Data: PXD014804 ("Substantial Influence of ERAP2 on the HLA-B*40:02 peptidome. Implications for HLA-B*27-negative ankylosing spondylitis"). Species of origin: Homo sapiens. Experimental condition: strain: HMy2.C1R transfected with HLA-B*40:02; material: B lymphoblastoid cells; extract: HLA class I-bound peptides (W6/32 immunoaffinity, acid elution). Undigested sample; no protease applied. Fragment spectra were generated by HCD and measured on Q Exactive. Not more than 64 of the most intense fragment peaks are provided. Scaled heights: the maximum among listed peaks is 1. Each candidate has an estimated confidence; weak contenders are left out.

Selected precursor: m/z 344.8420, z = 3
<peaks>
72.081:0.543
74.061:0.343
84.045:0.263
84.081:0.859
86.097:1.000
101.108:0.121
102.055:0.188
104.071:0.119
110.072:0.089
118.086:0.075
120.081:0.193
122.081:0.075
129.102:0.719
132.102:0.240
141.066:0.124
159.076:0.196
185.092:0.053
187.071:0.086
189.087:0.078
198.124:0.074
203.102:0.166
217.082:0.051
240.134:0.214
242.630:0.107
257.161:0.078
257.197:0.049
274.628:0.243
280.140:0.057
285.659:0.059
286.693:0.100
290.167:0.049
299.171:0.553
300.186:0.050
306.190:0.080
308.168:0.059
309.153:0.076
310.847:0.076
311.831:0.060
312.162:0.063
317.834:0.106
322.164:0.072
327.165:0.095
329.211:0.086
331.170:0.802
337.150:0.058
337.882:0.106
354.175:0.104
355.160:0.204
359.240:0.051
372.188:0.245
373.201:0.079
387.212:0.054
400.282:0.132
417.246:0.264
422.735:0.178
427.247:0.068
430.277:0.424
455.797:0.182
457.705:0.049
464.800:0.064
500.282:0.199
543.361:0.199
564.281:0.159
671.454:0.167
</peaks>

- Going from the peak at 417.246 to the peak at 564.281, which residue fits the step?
  The peaks are 147.035 apart, matching methionine (M) with oxidation with residue mass 147.035.

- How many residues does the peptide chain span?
  Peptide length = 8 residues.

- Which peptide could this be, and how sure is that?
  KENPM(ox)REL
Assignment confidence: confident, 98%

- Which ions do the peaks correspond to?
  132.102,y1 +L
417.246,y3 +RE
564.281,y4 +M(ox)
331.170,y5^2 +P
372.188,b3 +KEN
500.282,y4-CH4SO
299.171,y5-CH4SO^2
322.164,y5-H2O^2
240.134,b2-H2O
354.175,b3-H2O
355.160,b3-NH3
101.108,a1
84.045,imm E-H2O
84.081,imm K-NH3
86.097,imm L/I
102.055,imm E
Further peaks fit a co-eluting peptide: TEKKIARAL, 3+, precursor 343.88. Ions: y3 359.240, y4 430.277, y5 543.361, y6 671.454